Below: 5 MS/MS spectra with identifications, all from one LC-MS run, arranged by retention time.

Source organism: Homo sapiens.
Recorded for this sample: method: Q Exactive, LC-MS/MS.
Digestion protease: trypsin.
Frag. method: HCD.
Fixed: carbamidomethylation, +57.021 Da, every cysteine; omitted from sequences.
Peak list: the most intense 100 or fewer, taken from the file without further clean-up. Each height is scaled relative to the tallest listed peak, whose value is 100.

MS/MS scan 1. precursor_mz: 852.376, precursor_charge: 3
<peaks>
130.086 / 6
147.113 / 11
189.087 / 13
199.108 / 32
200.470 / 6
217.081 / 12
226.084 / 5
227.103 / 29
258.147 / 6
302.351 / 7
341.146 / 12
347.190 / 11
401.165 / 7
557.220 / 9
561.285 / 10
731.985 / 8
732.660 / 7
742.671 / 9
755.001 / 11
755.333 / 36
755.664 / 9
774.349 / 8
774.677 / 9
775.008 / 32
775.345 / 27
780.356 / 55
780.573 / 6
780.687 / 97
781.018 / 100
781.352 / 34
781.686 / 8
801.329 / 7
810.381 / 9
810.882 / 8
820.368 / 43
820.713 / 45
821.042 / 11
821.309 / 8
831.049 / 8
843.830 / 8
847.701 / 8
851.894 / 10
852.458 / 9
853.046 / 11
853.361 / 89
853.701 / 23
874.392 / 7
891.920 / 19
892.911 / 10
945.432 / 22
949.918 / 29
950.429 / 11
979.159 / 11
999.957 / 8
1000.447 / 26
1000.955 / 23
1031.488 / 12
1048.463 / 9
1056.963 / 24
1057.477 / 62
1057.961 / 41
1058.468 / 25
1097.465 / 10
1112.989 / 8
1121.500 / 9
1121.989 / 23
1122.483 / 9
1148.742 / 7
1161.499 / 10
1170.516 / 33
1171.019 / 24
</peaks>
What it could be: {"TDPENTDYTMEHGATRNFQAEK": 0.90}
Peak identities: 147.11 y1 | 347.19 y3 | 561.29 y10^2+ | 810.38 y14^2+ | 891.92 y15^2+ | 999.96 y17^2+ | 1056.96 y18^2+ | 1121.50 y19^2+ | 217.08 b2 | 557.22 b5 | 130.09 y1-17 | 258.15 y2-18 | 1048.46 y18-17^2+ | 1112.99 y19-17^2+ | 1161.50 y20-17^2+ | 189.09 a2 | 810.88 y14^2+ 13C

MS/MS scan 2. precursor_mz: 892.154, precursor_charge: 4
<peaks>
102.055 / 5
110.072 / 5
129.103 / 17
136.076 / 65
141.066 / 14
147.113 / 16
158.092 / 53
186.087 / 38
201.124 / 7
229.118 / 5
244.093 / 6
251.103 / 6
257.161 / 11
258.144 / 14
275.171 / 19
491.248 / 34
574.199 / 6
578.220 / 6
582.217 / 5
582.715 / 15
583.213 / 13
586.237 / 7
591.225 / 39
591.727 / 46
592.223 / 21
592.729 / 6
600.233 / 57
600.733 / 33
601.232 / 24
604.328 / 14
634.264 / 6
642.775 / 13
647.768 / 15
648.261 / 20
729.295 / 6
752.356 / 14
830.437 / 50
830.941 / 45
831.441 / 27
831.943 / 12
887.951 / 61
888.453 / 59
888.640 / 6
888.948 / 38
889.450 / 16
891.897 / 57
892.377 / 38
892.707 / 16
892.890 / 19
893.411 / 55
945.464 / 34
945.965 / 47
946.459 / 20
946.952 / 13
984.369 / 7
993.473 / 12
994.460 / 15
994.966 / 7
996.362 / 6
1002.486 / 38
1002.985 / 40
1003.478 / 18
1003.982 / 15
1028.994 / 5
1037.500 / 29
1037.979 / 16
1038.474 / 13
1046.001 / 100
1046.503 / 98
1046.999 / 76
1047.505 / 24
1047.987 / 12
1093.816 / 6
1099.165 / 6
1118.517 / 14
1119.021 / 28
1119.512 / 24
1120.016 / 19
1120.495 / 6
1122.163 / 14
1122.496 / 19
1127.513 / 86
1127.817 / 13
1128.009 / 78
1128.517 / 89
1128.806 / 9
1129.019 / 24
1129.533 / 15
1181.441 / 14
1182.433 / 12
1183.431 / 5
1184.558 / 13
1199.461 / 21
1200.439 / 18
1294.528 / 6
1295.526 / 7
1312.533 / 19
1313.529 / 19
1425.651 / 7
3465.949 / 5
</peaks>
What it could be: {"NASEDNHSENTLYSNDN[Deamidated]GSNLQREATVISEQK": 0.90}
Peak identities: 147.11 y1 | 275.17 y2 | 491.25 y4 | 604.33 y5 | 830.44 y15^2+ | 887.95 y16^2+ | 945.46 y17^2+ | 1002.49 y18^2+ | 1046.00 y19^2+ | 186.09 b2 | 984.37 b9 | 1199.46 b11 | 600.23 b11^2+ | 1312.53 b12 | 129.10 y1-18 | 257.16 y2-18 | 258.14 y2-17 | 993.47 y18-18^2+ | 1119.02 y20-17^2+ | 1181.44 b11-18 | 591.23 b11-18^2+ | 1294.53 b12-18 | 647.77 b12-18^2+ | 648.26 b12-17^2+ | 729.30 b13-18^2+ | 158.09 a2 | 201.12 int TV | 244.09 int EN | 251.10 int YS | 102.06 imm. E | 110.07 imm. H | 136.08 imm. Y | 591.73 b11-18^2+ 13C | 592.22 b11-18^2+ 13C2 | 592.73 b11-18^2+ 13C3 | 600.73 b11^2+ 13C | 601.23 b11^2+ 13C2 | 830.94 y15^2+ 13C | 831.44 y15^2+ 13C2 | 831.94 y15^2+ 13C3 | 888.45 y16^2+ 13C | 888.95 y16^2+ 13C2 | 889.45 y16^2+ 13C3 | 945.97 y17^2+ 13C | 946.46 y17^2+ 13C2 | 1002.99 y18^2+ 13C | 1003.48 y18^2+ 13C2 | 1003.98 y18^2+ 13C3 | 1046.50 y19^2+ 13C | 1047.00 y19^2+ 13C2 | 1047.51 y19^2+ 13C3 | 1295.53 b12-18 13C | 1313.53 b12 13C

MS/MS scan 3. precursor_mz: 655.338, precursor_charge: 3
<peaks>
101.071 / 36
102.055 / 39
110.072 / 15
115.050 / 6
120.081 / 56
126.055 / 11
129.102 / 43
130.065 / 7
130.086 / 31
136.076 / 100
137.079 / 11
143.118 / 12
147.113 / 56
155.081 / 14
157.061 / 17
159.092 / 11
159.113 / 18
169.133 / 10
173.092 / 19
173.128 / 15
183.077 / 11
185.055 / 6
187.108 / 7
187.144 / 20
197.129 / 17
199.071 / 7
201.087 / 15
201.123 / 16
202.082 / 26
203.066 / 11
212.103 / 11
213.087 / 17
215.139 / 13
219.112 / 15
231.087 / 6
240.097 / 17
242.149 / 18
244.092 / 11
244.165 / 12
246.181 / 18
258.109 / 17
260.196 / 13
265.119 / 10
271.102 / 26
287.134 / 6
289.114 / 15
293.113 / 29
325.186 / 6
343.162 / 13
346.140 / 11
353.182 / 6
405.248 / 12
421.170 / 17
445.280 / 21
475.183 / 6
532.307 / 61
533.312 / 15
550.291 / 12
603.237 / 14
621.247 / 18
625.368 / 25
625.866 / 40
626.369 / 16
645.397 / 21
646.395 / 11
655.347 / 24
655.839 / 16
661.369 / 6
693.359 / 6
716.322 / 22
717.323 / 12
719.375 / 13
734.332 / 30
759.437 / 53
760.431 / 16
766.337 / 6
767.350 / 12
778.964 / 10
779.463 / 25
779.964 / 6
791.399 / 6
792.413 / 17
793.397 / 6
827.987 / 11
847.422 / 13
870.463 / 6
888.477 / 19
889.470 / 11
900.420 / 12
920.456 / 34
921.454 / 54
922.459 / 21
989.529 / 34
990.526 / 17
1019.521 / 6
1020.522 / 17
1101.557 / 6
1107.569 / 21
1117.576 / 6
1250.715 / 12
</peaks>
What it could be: {"EAYEQLLQTENLSAQVK": 0.99}
Peak identities: 147.11 y1 | 246.18 y2 | 445.28 y4 | 532.31 y5 | 645.40 y6 | 759.44 y7 | 888.48 y8 | 989.53 y9 | 1117.58 y10 | 201.09 b2 | 621.25 b5 | 734.33 b6 | 847.42 b7 | 129.10 y1-18 | 130.09 y1-17 | 870.46 y8-18 | 550.29 y10-18^2+ | 792.41 y14-17^2+ | 183.08 b2-18 | 346.14 b3-18 | 475.18 b4-18 | 603.24 b5-18 | 716.32 b6-18 | 102.06 a1 | 173.09 a2 | 287.13 int SAQ | 421.17 int YEQ | 101.07 imm. Q | 136.08 imm. Y | 137.08 imm. Y 13C | 533.31 y5 13C | 646.40 y6 13C | 717.32 b6-18 13C | 990.53 y9 13C

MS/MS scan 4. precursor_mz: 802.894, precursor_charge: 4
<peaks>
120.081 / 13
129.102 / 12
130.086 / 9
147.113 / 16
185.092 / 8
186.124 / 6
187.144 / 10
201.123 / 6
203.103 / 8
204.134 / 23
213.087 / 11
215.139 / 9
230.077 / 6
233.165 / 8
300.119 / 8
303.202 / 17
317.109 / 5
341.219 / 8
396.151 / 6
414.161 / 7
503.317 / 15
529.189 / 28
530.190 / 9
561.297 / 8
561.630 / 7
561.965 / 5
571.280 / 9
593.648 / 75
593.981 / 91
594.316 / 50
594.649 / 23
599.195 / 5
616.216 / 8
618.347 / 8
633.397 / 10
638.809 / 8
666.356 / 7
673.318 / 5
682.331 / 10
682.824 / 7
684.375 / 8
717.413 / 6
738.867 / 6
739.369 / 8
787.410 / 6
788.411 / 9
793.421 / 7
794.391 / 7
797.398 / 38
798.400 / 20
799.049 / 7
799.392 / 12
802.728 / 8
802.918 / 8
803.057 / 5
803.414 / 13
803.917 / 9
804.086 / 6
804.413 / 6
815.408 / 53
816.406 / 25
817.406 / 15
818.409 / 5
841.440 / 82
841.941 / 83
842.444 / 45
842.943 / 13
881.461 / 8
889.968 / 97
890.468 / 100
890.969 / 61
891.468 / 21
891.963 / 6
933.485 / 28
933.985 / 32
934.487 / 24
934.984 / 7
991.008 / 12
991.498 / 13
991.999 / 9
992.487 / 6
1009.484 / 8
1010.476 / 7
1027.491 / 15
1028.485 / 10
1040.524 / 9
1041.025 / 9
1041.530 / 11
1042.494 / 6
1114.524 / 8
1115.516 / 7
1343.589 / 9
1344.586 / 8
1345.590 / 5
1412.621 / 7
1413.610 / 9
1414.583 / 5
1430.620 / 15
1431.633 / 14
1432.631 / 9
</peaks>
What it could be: {"EGDLRIMPDSNDSPPAEREPGEVVDSLVGK": 0.99}
Peak identities: 147.11 y1 | 204.13 y2 | 303.20 y3 | 503.32 y5 | 618.35 y6 | 717.41 y7 | 841.44 y16^2+ | 561.30 y16^3+ | 889.97 y17^2+ | 593.65 y17^3+ | 933.49 y18^2+ | 991.01 y19^2+ | 571.28 b5 | 684.38 b6 | 815.41 b7 | 1027.49 b9 | 1114.52 b10 | 1343.59 b12 | 1430.62 b13 | 129.10 y1-18 | 130.09 y1-17 | 186.12 y2-18 | 881.46 y17-17^2+ | 666.36 b6-18 | 797.40 b7-18 | 1009.48 b9-18 | 1412.62 b13-18 | 1413.61 b13-17 | 787.41 a7 | 185.09 int SP | 201.12 int SL | 213.09 int PD | 230.08 int ND | 300.12 int PDS | 317.11 int DSN | 414.16 int PDSN | 529.19 int PDSND | 616.22 int PDSNDS | 530.19 int PDSND 13C | 561.63 y16^3+ 13C | 561.97 y16^3+ 13C2 | 593.98 y17^3+ 13C | 594.32 y17^3+ 13C2 | 594.65 y17^3+ 13C3 | 798.40 b7-18 13C | 816.41 b7 13C | 817.41 b7 13C2 | 818.41 b7 13C3 | 841.94 y16^2+ 13C | 842.44 y16^2+ 13C2 | 842.94 y16^2+ 13C3 | 890.47 y17^2+ 13C | 890.97 y17^2+ 13C2 | 891.47 y17^2+ 13C3 | 933.99 y18^2+ 13C | 934.49 y18^2+ 13C2 | 934.98 y18^2+ 13C3 | 1028.49 b9 13C | 1344.59 b12 13C | 1345.59 b12 13C2 | 1431.63 b13 13C | 1432.63 b13 13C2

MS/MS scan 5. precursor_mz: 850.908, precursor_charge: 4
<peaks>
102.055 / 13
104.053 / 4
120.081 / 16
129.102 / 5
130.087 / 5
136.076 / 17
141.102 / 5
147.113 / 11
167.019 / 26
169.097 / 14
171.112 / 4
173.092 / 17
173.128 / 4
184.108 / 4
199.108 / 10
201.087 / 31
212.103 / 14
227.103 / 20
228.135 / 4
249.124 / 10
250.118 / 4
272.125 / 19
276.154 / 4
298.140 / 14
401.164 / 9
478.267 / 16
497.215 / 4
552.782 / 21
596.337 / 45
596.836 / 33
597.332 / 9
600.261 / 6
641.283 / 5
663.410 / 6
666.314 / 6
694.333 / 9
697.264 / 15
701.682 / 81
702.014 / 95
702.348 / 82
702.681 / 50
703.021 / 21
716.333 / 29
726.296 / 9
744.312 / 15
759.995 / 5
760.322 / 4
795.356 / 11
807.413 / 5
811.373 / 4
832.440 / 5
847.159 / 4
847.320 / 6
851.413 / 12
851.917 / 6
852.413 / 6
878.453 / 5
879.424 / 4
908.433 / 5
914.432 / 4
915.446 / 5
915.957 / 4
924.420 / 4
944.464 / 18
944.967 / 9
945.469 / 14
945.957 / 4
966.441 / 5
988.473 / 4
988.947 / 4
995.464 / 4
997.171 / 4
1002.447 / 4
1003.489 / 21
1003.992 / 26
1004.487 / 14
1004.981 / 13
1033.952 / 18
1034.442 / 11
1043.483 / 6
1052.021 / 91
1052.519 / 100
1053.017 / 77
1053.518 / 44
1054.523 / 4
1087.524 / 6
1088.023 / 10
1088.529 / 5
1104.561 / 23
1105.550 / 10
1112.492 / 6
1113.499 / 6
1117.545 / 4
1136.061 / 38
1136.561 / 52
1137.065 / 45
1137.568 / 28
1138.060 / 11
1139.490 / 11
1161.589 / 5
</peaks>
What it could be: {"AEAEAGAGSPTSTPAPPEALSSEMSELSARLEEK": 0.90}
Peak identities: 147.11 y1 | 276.15 y2 | 832.44 y7 | 1161.59 y10 | 1003.49 y18^2+ | 1052.02 y19^2+ | 701.68 y19^3+ | 1087.52 y20^2+ | 1136.06 y21^2+ | 915.45 y26^3+ | 201.09 b2 | 272.13 b3 | 401.16 b4 | 600.26 b7 | 744.31 b9 | 129.10 y1-18 | 130.09 y1-17 | 945.96 y17-18^2+ | 1043.48 y19-17^2+ | 726.30 b9-18 | 924.42 b11-18 | 1112.49 b13-18 | 173.09 a2 | 141.10 int PA-28 | 169.10 int PA | 171.11 int PT-28 | 199.11 int PT | 227.10 int PE | 298.14 int PEA | 102.06 imm. E | 104.05 imm. M | 702.01 y19^3+ 13C | 702.35 y19^3+ 13C2 | 702.68 y19^3+ 13C3 | 1003.99 y18^2+ 13C | 1004.49 y18^2+ 13C2 | 1004.98 y18^2+ 13C3 | 1052.52 y19^2+ 13C | 1053.02 y19^2+ 13C2 | 1053.52 y19^2+ 13C3 | 1088.02 y20^2+ 13C | 1088.53 y20^2+ 13C2 | 1113.50 b13-18 13C | 1136.56 y21^2+ 13C | 1137.07 y21^2+ 13C2 | 1137.57 y21^2+ 13C3